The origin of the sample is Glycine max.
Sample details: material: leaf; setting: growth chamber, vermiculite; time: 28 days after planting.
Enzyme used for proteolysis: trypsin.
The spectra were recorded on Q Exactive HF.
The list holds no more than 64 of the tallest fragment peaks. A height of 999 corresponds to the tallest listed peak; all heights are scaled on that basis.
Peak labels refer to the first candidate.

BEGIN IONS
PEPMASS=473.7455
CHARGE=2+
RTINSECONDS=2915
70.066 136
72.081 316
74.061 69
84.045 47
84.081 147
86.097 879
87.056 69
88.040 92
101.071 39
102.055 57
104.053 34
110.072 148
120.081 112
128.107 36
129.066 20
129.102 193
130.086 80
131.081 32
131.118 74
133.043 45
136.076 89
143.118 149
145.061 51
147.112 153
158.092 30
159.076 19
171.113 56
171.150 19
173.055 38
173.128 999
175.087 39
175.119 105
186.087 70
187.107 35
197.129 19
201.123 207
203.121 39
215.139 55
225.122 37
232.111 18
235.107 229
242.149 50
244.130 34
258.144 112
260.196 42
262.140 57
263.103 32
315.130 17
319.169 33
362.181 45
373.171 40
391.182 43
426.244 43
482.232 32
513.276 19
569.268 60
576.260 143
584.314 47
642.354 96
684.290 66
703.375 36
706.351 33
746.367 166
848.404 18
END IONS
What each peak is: 84.045 imm. E-H2O | 84.081 imm. K-NH3 | 86.097 imm. L/I | 88.040 imm. D | 101.071 imm. Q | 102.055 imm. E | 129.102 y1-H2O | 130.086 y1-NH3 | 143.118 int(LG-CO) | 147.112 y1 | 158.092 int(GQ-CO) | 171.113 int(LG) | 173.128 a2 | 186.087 int(GQ) | 201.123 b2 | 244.130 y2-H2O | 258.144 b3 | 262.140 y2 | 315.130 int(GQE) | 373.171 y3-H2O | 391.182 y3 | 576.260 y5 | 746.367 y7
Suggested sequence: SLGIGQEDK - 99%
Modified residues: none
Molecular formula: C39H67N11O16
Bonds covered: 6 of 8
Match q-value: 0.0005
Precursor neutral mass: 945.476 Da
Order not fixed by the main ion series: S1-L2, G5-Q6